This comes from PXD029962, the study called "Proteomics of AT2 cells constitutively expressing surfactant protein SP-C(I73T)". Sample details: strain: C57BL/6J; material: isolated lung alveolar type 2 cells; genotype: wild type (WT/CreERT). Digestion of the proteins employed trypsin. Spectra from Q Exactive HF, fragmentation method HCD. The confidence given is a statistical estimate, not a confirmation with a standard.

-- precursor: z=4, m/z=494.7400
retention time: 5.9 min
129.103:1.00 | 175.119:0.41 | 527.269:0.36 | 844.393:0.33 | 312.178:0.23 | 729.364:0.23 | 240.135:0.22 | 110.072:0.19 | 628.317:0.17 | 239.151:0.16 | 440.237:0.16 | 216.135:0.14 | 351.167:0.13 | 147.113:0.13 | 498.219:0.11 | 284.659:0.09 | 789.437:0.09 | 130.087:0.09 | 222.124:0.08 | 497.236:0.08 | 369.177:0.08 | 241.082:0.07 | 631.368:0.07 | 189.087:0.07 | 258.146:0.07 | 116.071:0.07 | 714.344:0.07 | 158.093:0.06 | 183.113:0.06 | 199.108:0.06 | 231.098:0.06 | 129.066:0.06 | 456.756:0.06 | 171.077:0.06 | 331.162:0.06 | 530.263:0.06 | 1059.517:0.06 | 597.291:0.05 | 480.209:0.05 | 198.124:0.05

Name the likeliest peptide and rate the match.
QKEEVDSTSKDTTSQHR
Estimated confidence: high

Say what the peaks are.
110.072: Imm-H
158.093: y1-NH3
171.077: int(ST-H2O)
175.119: y1
189.087: int(ST)
198.124: int(SK-H2O)
216.135: int(SK)
239.151: b2-H2O
240.135: b2-NH3
258.146: int(KE)
312.178: y2
331.162: int(SKD)
369.177: b3-NH3
440.237: y3
497.236: b4-H2O
498.219: b4-NH3
527.269: y4
530.263: y9 2+
597.291: b5-NH3
628.317: y5
729.364: y6
844.393: y7
1059.517: y9

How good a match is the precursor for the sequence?
Taking 494.7383 as the calculated m/z, the error equals +3.3 ppm.

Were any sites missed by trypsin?
Count: 2. Location: after K2 and K10.

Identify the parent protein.
PHD finger protein 3 (Phf3, B2RQG2), residues 1073 to 1089.

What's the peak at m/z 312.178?
Peak m/z 312.178 -> y2: the last 2 residues (HR), charge 1+.